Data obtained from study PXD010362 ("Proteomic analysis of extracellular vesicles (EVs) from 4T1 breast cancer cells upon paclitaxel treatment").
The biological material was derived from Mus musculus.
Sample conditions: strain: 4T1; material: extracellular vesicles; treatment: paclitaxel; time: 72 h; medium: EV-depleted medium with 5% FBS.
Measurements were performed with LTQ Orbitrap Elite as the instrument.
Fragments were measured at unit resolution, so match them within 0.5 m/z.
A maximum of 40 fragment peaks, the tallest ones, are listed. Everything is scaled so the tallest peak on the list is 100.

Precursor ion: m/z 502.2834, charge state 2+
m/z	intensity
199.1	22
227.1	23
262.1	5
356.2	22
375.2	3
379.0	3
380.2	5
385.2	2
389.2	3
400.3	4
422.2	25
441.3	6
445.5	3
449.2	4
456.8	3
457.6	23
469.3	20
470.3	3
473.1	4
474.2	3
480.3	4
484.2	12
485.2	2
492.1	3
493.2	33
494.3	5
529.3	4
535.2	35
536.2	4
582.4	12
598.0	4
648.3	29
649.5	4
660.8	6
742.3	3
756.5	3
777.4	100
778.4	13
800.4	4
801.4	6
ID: LIEIIC[Carbamidomethyl]SR
Estimated probability: 99%
Mods: carbamidomethylation on C6; Formula: C43H78N12O13S; Monoisotopic mass: 1002.5532 Da; Error: -1.0 ppm; Explained intensity: 78%; Source protein: Annexin A2 (Anxa2, P07356); Organism: Mus musculus; Precursor neutral mass: 1002.552 Da; Residues whose order the peaks leave open: S7-R8
Peak labels: 199.1 -> a2 | 227.1 -> b2 | 262.1 -> y2 | 356.2 -> b3 | 389.2 -> y6^2 | 422.2 -> y3 | 441.3 -> a4 | 469.3 -> b4 | 470.3 -> b4 M+1 | 493.2 -> precursor-H2O^2 | 535.2 -> y4 | 536.2 -> y4 M+1 | 582.4 -> b5 | 648.3 -> y5 | 649.5 -> y5 M+1 | 742.3 -> b6 | 777.4 -> y6 | 778.4 -> y6 M+1 | 801.4 -> a7